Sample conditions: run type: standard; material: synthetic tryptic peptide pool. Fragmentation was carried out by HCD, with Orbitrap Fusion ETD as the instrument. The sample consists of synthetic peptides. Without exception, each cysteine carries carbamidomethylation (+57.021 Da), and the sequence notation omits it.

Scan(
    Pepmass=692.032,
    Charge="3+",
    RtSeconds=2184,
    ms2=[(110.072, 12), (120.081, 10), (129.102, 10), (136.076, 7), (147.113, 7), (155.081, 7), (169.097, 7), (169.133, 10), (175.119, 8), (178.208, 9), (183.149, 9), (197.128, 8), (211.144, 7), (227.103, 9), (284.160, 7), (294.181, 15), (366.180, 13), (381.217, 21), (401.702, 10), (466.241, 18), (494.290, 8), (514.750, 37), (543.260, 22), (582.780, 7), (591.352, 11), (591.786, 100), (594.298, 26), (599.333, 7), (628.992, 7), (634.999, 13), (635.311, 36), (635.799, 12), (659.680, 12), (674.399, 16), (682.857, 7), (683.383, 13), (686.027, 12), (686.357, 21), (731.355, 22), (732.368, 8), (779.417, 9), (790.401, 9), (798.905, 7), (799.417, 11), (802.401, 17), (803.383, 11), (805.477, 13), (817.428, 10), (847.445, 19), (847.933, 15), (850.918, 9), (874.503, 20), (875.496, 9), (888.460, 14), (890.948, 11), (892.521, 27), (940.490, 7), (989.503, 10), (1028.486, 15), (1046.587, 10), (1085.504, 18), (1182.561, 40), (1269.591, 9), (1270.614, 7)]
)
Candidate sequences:
1) PPVSPLTLSPGPEAHQGFSR: secure, 99%
Modified residues: none
Calculated monoisotopic mass: 2073.0643 Da
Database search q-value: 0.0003
Specificity: one end was not made by the enzyme
Marked peaks: 110.072 is immonium H; 120.081 is immonium F; 155.081 is int. PG; 169.133 is int. PV-CO; 175.119 is y1; 183.149 is int. PL-CO; 197.128 is int. PV; 211.144 is int. PL; 227.103 is int. PE; 284.160 is int. PVS; 294.181 is b3; 366.180 is y6++; 381.217 is b4; 401.702 is y7++; 466.241 is y4; 494.290 is int. PVSPL; 514.750 is y9++; 543.260 is y10++; 582.780 is y11-H2O++; 591.352 is b6; 591.786 is y11++; 594.298 is y5; 635.311 is y12++; 659.680 is y19+++; 674.399 is b7-H2O; 682.857 is y13-H2O++; 686.027 is p-H2O+++; 686.357 is p-NH3+++; 731.355 is y6; 732.368 is y6 isotope; 790.401 is y15-NH3++; 798.905 is y15++; 799.417 is y15++ isotope; 802.401 is y7; 805.477 is b8; 847.445 is y16++; 847.933 is y16++ isotope; 874.503 is b9-H2O; 875.496 is b9-H2O isotope; 890.948 is y17++; 892.521 is b9; 940.490 is y18++; 1028.486 is y9; 1046.587 is b11; 1085.504 is y10; 1182.561 is y11; 1269.591 is y12; 1270.614 is y12 isotope